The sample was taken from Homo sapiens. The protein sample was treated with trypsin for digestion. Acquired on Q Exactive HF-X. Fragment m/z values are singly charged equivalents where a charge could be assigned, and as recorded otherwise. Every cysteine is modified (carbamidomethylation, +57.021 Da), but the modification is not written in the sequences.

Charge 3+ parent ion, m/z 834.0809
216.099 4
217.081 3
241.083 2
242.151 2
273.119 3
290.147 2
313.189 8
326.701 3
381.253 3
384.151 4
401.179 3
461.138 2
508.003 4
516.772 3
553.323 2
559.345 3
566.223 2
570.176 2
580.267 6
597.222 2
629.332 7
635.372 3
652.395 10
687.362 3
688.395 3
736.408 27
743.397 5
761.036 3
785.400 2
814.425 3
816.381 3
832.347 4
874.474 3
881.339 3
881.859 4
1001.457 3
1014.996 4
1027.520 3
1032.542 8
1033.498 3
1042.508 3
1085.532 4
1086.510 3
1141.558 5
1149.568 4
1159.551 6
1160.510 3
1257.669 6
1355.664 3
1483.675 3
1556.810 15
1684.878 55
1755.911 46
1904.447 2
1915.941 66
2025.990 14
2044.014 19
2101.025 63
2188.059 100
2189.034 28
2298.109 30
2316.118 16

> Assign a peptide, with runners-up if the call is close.
ALQSGQCAGAALDVFTEEPPR(+6.02)DR(+6.02)
Estimated confidence: 0.99
Other contenders: none in contention

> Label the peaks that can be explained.
int. QS (216.099), int. LQ (242.151), int. QSG (273.119), b3 (313.189), y5++ (326.701), int. QSGQ (401.179), y10++ (629.332), y5-NH3 (635.372), y5 (652.395), y12++ (743.397), y14++ (814.425), y19-NH3++ (1042.508), y20-H2O++ (1085.532), y21-H2O++ (1149.568), y10 (1257.669), y11-NH3 (1355.664), y13 (1556.810), y15 (1684.878), y16 (1755.911), y17 (1915.941), y18-H2O (2025.990), y18 (2044.014), y19 (2101.025), y20 (2188.059), y21-H2O (2298.109), y21 (2316.118)

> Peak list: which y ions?
y5, y10, y12, y13, y14, y15, y16, y17, y18, y19, y20 and y21.

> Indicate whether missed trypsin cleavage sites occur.
No site was missed.

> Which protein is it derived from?
D-3-phosphoglycerate dehydrogenase (PHGDH, O43175), residues 248 to 270.

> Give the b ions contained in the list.
b3.